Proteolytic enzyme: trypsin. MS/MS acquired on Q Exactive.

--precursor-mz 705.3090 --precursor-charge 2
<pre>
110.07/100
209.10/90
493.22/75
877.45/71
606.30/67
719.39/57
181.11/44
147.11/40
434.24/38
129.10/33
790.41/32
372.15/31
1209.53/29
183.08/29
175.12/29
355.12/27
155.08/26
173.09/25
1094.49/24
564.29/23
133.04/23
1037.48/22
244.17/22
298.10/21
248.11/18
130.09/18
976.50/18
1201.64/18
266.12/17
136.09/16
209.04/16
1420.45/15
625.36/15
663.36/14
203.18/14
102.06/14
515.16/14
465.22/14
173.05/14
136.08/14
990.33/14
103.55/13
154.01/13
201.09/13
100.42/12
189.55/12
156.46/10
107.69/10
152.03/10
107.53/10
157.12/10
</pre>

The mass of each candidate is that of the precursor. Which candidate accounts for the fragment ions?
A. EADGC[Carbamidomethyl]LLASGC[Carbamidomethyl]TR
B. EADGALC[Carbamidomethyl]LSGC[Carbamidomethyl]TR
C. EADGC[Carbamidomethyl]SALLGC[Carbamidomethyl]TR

C: EADGC[Carbamidomethyl]SALLGC[Carbamidomethyl]TR. Per candidate, the matched b and y ions number 7 for A, 6 for B and 10 for C.

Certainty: almost certain
Matched peaks: 102.06 (a1), 133.04 (Imm-C(cam)), 173.05 (int DG), 173.09 (a2), 175.12 (y1), 183.08 (b2-18), 201.09 (b2), 298.10 (b3-18), 355.12 (b4-18), 493.22 (y4), 515.16 (b5-18), 606.30 (y5), 719.39 (y6), 790.41 (y7), 877.45 (y8), 1037.48 (y9), 1094.49 (y10), 1209.53 (y11)
Probably co-isolated: HAGAQVVVVDMGVK, 2+, precursor 705.38. Ions: 147.11 (y1), 209.10 (b2), 266.12 (b3), 434.24 (y4), 465.22 (b5), 564.29 (b6), 663.36 (b7)